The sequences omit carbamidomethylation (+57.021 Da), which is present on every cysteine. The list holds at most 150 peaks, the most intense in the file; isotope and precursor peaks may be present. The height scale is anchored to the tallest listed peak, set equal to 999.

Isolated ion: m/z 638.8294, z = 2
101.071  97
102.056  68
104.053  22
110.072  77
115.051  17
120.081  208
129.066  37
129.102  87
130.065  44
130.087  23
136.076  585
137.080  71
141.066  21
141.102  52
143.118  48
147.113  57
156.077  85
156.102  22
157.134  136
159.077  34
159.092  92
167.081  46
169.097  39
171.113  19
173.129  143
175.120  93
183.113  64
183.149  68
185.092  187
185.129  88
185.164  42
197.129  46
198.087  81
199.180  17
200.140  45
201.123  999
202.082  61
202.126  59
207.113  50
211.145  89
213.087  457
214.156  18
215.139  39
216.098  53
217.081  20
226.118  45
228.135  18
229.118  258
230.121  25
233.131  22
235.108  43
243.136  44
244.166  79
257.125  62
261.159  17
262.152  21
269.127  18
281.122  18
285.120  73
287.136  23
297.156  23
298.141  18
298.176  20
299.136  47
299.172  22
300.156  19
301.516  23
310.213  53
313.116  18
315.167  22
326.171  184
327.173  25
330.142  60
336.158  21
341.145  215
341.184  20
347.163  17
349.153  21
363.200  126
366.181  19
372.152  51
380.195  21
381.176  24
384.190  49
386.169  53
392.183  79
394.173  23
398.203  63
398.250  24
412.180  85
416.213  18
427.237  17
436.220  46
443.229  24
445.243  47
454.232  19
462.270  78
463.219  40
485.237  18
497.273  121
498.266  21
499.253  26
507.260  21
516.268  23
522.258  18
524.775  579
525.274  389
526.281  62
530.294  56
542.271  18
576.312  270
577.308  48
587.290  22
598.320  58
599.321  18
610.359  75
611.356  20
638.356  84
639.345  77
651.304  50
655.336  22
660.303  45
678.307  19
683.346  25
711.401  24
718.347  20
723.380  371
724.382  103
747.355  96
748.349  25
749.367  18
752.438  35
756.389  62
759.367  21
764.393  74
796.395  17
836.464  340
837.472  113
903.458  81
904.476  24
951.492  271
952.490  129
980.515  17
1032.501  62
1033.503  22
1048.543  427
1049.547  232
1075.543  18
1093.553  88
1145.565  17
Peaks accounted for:
- F immonium, 120.081
- y1, 175.120
- IP-CO internal, 183.149
- PD-CO internal, 185.092
- a2, 201.123
- a2 M+1, 202.126
- IP internal, 211.145
- PD internal, 213.087
- b2, 229.118
- b2 M+1, 230.121
- LF internal, 261.159
- y2, 262.152
- NVT-H2O internal, 297.156
- a3, 298.176
- NVT internal, 315.167
- b3, 326.171
- b3 M+1, 327.173
- y3, 363.200
- y4-NH3, 445.243
- y4, 462.270
- y9-NH3 2+, 516.268
- y9 2+, 524.775
- y9 2+ M+1, 525.274
- y5, 576.312
- b6-H2O, 683.346
- y6, 723.380
- y6 M+1, 724.382
- y7, 836.464
- y7 M+1, 837.472
- y8, 951.492
- y8 M+1, 952.490
- y9, 1048.543
- y9 M+1, 1049.547
First choice: DIPDLFNVTSR (prob. 0.99)
Modifications: none; Elemental formula: C56H89N15O19; Calculated mass: 1275.6459 Da; Share of listed intensity explained: 52%; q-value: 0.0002; Precursor neutral mass: 1275.644 Da; Stretches of unproven order: D1-I2

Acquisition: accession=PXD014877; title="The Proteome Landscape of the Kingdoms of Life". Conditions of this sample: organism: Gallus gallus; fraction: high-pH fraction 7. Digestion: trypsin. Which instrument and fragmentation? Q Exactive and HCD.